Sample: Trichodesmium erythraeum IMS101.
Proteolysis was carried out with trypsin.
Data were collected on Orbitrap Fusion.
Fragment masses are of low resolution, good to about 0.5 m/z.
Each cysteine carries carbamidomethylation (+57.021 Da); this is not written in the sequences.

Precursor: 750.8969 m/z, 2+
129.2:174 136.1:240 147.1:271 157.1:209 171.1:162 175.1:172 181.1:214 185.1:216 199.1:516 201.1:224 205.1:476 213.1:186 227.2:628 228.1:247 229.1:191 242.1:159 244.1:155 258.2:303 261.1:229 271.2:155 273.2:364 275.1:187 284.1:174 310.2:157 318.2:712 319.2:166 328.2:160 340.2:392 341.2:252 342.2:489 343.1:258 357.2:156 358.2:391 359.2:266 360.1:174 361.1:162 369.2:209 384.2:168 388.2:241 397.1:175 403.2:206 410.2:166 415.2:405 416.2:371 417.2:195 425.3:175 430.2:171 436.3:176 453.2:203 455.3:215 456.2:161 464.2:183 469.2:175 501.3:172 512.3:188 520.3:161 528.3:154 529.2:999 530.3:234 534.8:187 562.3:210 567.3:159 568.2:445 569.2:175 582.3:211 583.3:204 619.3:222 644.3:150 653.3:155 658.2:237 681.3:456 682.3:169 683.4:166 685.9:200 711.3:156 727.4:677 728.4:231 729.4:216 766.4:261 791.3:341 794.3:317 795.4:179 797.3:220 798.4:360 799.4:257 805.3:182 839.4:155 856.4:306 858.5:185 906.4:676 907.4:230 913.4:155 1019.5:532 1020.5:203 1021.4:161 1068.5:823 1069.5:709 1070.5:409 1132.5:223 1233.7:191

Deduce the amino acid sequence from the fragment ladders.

Taking the precursor at m/z 750.8969 with its charge of 2+, we get a neutral mass of 1499.779 Da.

y ladder from the C-terminus, baseline water + proton = 19.018:
y1 175.1: +156.1 = R
y 529.2: +354.1 = residues left unassigned
y 658.2: +129.0 = E
y 805.3: +147.1 = F
y 906.4: +101.1 = T
y 1019.5: +113.1 = L/I
y 1132.5: +113.0 = L/I
y 1233.7: +101.2 = T
Spacing between the final y ion and MH+: 267.1 = residues left unassigned

b series, N-terminal end first, starting from the mass of a proton (1.007):
b2 171.1: +170.1 = possibly A + V, or G + L/I
b4 369.2: +198.1 = possibly P + T, or V + V

From b 171.1, y 1233.7 and the neutral mass: 97.0 = P

Together the steps give <gap 170.1>PTLLTFE<gap 354.1>R, with each open stretch written as its mass. Read L as L or I.

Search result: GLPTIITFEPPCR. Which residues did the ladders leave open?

Gap 170.1 -> GL (170.106)
Gap 354.1 -> PPC(cam) (354.136)
The peptide's calculated mass is 1499.781 Da.

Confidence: 99%
Identified fragments: 157.1 -> y1-H2O, 171.1 -> b2, 175.1 -> y1, 369.2 -> b4, 403.2 -> y6^2+, 464.2 -> b5-H2O, 512.3 -> y4-NH3, 529.2 -> y4, 530.3 -> y4 isotope, 658.2 -> y5, 805.3 -> y6, 906.4 -> y7, 907.4 -> y7 isotope, 1019.5 -> y8, 1020.5 -> y8 isotope, 1132.5 -> y9, 1233.7 -> y10